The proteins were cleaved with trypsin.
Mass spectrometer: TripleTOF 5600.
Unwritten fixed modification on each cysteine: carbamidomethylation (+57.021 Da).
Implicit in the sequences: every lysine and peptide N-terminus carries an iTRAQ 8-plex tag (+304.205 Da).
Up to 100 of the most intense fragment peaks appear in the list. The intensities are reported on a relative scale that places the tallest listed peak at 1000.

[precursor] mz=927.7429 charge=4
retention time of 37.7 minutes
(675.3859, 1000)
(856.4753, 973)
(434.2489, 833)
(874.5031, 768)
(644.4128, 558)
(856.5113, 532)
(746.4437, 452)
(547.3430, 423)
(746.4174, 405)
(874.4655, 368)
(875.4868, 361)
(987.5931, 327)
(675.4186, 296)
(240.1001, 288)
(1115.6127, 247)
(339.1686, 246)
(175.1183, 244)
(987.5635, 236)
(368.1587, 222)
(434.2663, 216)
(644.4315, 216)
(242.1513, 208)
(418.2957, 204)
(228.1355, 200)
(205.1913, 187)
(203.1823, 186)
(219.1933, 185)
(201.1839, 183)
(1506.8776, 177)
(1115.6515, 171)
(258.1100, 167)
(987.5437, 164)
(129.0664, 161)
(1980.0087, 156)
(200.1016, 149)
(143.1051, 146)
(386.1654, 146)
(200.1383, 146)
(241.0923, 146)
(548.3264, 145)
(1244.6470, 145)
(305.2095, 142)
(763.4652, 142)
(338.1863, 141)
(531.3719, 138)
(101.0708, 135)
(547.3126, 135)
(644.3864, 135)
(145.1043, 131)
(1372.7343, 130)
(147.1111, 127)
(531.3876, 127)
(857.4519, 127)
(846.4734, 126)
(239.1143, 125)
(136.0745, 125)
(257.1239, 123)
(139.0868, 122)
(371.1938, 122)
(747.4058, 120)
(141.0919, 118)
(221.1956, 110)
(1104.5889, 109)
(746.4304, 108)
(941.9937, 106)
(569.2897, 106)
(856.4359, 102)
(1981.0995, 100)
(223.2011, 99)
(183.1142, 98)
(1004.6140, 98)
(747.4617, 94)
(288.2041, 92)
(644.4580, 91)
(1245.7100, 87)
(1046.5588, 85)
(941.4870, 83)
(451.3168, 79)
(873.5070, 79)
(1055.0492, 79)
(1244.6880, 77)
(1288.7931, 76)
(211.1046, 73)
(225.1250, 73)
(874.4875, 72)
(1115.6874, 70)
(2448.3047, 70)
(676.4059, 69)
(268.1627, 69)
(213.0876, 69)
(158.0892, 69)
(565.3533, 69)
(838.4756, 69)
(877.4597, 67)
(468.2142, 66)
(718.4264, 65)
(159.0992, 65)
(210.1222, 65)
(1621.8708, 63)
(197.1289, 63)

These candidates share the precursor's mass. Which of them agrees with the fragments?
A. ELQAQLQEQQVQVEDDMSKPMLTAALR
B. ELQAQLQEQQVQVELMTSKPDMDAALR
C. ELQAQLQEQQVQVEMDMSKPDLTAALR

Candidate C, ELQAQLQEQQVQVEMDMSKPDLTAALR. Ion types: b and y; matched: 15 for A, 14 for B and 19 for C.

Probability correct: 0.99
Fragment matches: y1+ at 175.1183, y2+ at 288.2041, y6+ at 644.4128, y8+ at 856.4753, y9+ at 1288.7931, y11+ at 1506.8776, y12+ at 1621.8708, y14++ at 941.4870, y16++ at 1055.0492, y17++ at 1104.5889, b1+ at 434.2489, b2+ at 547.3430, b3+ at 675.3859, b4+ at 746.4304, b5+ at 874.4875, b6+ at 987.5635, b7+ at 1115.6515, b8+ at 1244.6880, b9+ at 1372.7343, y8-H2O+ at 838.4756, y16-NH3++ at 1046.5588, b5-NH3+ at 857.4519, internal QEQ-H2O at 368.1587, internal LQE at 371.1938, internal QEQ at 386.1654, internal PDLTAA at 569.2897, immonium Q at 101.0708, whole tag at 305.2095, y14++ isotope at 941.9937